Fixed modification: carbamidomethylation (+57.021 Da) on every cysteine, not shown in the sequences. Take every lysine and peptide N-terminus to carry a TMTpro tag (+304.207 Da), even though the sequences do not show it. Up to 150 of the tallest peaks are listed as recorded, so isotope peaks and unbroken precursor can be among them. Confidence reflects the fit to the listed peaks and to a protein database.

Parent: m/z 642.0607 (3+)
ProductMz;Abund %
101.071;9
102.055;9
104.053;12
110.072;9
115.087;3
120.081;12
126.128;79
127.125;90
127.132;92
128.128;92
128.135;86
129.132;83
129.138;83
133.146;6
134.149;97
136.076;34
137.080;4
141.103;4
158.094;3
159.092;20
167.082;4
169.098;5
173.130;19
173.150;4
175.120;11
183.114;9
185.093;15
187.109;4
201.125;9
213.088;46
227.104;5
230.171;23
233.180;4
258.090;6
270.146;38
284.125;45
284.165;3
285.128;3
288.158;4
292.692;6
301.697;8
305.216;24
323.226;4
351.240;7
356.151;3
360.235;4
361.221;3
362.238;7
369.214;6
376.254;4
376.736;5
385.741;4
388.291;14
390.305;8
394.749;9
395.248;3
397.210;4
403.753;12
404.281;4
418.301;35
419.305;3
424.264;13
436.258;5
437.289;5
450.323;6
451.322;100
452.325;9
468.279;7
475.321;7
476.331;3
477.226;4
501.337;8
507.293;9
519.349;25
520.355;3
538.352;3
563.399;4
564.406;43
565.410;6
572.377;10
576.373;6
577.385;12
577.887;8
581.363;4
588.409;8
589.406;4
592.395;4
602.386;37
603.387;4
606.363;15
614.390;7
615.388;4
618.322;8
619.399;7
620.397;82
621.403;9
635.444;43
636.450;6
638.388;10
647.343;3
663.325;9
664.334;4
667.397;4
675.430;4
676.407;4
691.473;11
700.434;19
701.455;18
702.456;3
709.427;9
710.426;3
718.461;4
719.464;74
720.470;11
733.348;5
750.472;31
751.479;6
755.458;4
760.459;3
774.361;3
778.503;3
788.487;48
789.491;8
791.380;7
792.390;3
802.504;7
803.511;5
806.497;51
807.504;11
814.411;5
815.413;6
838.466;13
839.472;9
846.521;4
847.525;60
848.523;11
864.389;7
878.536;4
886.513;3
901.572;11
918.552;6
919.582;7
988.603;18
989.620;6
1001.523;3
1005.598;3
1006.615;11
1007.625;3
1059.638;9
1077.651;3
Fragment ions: tag reporter (126.128), tag reporter (127.125), tag reporter (127.132), tag reporter (128.128), tag reporter (128.135), tag reporter (129.132), tag reporter (129.138), tag reporter (133.146), tag reporter (134.149), int(AP-CO) (141.103), int(AP) (169.098), int(TV-CO) (173.130), int(TV-H2O) (183.114), int(PD-CO) (185.093), int(VS) (187.109), int(TV) (201.125), int(PD) (213.088), int(TVS-H2O) (270.146), int(APD) (284.125), int(APD) M+1 (285.128), int(TVS) (288.158), intact tag (305.216), int(LSAP) (369.214), a1 (390.305), int(PDAL) (397.210), b1 (418.301), b1 M+1 (419.305), y5^2+ (424.264), y1 (451.322), y1 M+1 (452.325), b2-H2O (501.337), b2 (519.349), b2 M+1 (520.355), y2 (564.406), y2 M+1 (565.410), b3-H2O (602.386), b3-H2O M+1 (603.387), b3 (620.397), b3 M+1 (621.403), y3 (635.444), y3 M+1 (636.450), a4 (691.473), b4-H2O (701.455), b4-H2O M+1 (702.456), b4 (719.464), b4 M+1 (720.470), y4 (750.472), y4 M+1 (751.479), a5 (778.503), b5-H2O (788.487), b5-H2O M+1 (789.491), b5 (806.497), b5 M+1 (807.504), y5 (847.525), y5 M+1 (848.523), b6-H2O (901.572), b6 (919.582), b7-H2O (988.603), y7 (1005.598), b7 (1006.615), b7 M+1 (1007.625), b8-H2O (1059.638), b8 (1077.651)
Best candidate: ITTVSLSAPDALK
Estimated confidence: 0.99
Molecular formula: C74[13C]14H152N16[15N]4O26
Monoisotopic mass: 1923.1538 Da
Precursor error: +3.4 ppm
Backbone bonds with an ion: 12 of 12
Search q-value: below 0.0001
Species: Mus musculus
Measured neutral mass: 1923.160 Da
Residues the ladder does not order: none

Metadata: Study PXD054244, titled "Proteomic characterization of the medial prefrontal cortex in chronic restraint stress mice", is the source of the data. The sample was taken from Mus musculus. The sample: material: medial prefrontal cortex. The digest was prepared with trypsin. Data acquired on Orbitrap Fusion Lumos.